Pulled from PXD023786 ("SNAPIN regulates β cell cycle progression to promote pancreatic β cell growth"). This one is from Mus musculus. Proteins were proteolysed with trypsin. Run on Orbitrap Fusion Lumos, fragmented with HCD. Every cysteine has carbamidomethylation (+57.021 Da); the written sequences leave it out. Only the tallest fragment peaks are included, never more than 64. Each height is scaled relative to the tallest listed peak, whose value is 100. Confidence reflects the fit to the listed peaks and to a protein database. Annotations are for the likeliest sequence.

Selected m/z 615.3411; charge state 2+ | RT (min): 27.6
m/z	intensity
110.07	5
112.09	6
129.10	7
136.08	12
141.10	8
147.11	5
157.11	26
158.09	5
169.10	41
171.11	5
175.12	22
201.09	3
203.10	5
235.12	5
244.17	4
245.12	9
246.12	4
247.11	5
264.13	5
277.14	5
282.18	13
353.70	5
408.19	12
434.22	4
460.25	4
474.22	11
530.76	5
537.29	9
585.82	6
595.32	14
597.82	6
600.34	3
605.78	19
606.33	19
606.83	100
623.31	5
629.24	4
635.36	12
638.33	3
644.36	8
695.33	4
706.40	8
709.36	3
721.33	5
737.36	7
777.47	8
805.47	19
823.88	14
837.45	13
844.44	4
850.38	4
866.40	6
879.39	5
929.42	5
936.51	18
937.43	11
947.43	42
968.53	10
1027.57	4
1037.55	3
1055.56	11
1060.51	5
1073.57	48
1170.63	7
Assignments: 175.12 y1 +R | 595.32 y5 | 837.45 y7 +IE | 936.51 y8 +V | 1073.57 y9 +H | 537.29 y9++ | 635.36 b5 | 706.40 b6 +A | 353.70 b6++ | 805.47 b7 +V | 968.53 b8 +Y | 1055.56 b9 +S | 157.11 y1-H2O | 158.09 y1-NH3 | 245.12 y2-NH3 | 408.19 y3-NH3 | 460.25 y8-NH3++ | 277.14 b2-NH3 | 1037.55 b9-H2O | 777.47 a7 | 1027.57 a9 | 606.33 prec-H2O++ | 606.83 prec-NH3++ | 171.11 int(AV) | 201.09 int(EA) | 110.07 immonium H | 112.09 immonium R-NH3 | 136.08 immonium Y
Best hit: RHVIEAVYSR
Confidence in the match: 99%
Mass error: -0.0 ppm; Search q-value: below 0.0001; Protein match: Protein phosphatase 1B (Ppm1b, P36993); Organism: Mus musculus